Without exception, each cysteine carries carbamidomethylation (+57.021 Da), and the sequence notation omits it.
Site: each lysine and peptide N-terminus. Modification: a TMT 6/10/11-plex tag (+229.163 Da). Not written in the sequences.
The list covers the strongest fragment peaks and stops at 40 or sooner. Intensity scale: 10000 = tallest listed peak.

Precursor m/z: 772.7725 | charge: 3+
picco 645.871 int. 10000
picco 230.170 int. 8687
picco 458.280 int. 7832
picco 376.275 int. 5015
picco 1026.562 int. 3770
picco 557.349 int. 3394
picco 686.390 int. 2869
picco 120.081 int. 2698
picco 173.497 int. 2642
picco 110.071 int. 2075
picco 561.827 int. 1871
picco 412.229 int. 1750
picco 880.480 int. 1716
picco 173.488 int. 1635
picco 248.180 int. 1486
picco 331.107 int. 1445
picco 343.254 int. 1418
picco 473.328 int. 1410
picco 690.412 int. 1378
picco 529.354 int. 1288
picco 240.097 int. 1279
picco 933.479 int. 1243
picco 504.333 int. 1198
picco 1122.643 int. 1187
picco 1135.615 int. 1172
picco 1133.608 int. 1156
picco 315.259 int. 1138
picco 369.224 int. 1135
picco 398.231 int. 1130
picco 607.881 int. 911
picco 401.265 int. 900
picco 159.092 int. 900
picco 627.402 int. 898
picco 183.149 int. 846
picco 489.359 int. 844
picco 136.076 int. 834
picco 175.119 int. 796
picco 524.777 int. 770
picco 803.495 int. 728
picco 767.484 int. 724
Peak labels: none
Sequence: no confident match

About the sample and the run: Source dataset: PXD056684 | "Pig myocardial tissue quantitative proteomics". Source organism: Sus scrofa domesticus. Sample details: strain: Large White; material: myocardial tissue. The proteins underwent trypsin digestion. Fragmentation by HCD; spectra measured on Orbitrap Fusion.